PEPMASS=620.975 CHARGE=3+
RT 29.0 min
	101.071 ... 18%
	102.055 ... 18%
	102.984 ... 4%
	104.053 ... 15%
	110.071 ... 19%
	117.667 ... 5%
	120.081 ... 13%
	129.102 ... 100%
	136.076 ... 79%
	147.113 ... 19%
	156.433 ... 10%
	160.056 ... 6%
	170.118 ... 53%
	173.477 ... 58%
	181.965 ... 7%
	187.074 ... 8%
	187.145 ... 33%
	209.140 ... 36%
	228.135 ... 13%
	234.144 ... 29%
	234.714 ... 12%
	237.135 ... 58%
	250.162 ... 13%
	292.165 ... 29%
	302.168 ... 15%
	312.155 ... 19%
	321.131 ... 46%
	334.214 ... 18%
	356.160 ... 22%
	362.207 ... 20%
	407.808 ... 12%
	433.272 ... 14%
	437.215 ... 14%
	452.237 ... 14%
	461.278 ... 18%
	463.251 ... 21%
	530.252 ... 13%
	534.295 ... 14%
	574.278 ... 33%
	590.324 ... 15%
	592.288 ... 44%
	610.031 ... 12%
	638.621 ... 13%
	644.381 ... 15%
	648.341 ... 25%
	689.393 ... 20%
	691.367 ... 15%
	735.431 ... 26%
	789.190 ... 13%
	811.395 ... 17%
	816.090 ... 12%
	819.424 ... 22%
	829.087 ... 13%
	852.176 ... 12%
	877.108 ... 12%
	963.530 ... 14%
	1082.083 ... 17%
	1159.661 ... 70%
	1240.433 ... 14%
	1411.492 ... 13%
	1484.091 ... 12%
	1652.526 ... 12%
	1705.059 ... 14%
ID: K[hydroxyisobutyryl]FVEVMTEYNATQSK
Estimated probability: 0.90
Calculated monoisotopic mass: 1859.8975 Da
Matched intensity: 36%
Bonds covered: 10 of 14
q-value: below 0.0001
Organism: Mus musculus
Order taken from the database: K1-F2, M6-E8, T12-Q13
Peak assignments:
Imm-Q 101.071
Imm-E 102.055
Imm-M 104.053
Imm-F 120.081
y1-H2O 129.102
Imm-Y 136.076
y1 147.113
a1 187.145
y2 234.144
a2 334.214
b2 362.207
b7-H2O++ 452.237
b3 461.278
y4 463.251
y5 534.295
b4 590.324
y6 648.341
b5 689.393
y7 811.395

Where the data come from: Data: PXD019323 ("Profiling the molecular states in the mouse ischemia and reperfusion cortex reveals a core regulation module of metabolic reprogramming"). Source organism: Mus musculus. Digestion enzyme: trypsin. Setup: Q Exactive Plus, HCD.